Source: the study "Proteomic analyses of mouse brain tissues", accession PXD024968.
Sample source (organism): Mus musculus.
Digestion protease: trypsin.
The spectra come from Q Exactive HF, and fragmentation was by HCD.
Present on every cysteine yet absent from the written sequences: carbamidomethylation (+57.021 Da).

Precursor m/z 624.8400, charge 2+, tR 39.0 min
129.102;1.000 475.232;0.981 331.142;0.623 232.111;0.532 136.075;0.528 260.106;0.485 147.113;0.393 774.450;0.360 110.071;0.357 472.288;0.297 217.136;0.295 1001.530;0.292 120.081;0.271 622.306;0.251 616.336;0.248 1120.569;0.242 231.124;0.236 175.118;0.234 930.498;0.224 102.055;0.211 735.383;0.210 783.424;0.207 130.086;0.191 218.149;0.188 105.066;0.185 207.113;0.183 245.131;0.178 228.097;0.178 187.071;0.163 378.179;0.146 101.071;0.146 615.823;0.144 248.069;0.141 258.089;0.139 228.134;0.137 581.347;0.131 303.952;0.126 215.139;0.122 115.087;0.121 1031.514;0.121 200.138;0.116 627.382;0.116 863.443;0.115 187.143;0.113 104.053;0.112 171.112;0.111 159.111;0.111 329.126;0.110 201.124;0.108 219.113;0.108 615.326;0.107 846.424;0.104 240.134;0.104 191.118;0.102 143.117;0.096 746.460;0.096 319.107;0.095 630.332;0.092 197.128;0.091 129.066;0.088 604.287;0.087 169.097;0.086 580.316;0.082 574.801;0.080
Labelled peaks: 147.113: y1, 218.149: y2, 378.179: y3, 475.232: y4, 622.306: y5, 735.383: y6, 863.443: y7, 1120.569: y10, 627.382: b6, 774.450: b7, 129.102: y1-H2O, 130.086: y1-NH3, 200.138: y2-H2O, 201.124: y2-NH3, 846.424: y7-NH3, 169.097: b2-NH3, 329.126: internal PCA, 101.071: immonium Q, 120.081: immonium F
Interpretation: KGSLQLFPCAK
Probability correct: 0.99
Molecular formula: C56H93N15O15S
Intensity explained: 38%
Protein: Obscurin (Obscn, A2AAJ9)
Taxon: Mus musculus
Observed mass: 1247.665 Da
Order not shown by the fragments: G2-L4